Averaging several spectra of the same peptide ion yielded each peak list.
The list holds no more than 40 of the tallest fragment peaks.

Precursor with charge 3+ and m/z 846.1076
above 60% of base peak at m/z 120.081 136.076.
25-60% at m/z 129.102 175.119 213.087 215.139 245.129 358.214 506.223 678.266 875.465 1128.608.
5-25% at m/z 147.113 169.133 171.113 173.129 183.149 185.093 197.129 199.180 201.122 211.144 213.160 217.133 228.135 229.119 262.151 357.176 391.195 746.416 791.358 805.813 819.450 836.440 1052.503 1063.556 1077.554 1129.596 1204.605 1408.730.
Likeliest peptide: HGPLEIVEPGVPFLFLLGN[Deamidated]DESR (90%)
Molecular formula: C117H178N28O35
Matched intensity: 57%
Backbone bonds with an ion: 9 of 22
Protein match: Fructoselysine 6-phosphate deglycase (frlB, P0AC00)
Position in protein: 249-271
Species: Escherichia coli
Annotation:
y1: 175.119
y2: 262.151
y3: 391.195
y4: 506.223
y6: 678.266
y7: 791.358
y12: 1408.730
b7: 746.416
b8: 875.465
b11: 1128.608
y2-17: 245.129
b21-17^2+: 1129.596
VP-28 internal: 169.133
LG internal: 171.113
PL-28 internal: 183.149
VP internal: 197.129
VE-28 internal: 201.122
PL internal: 211.144
IV internal: 213.160
VE internal: 229.119
PFL internal: 358.214
imm. F: 120.081

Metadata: Organism(s): Escherichia coli. The peptide ions were fragmented by HCD.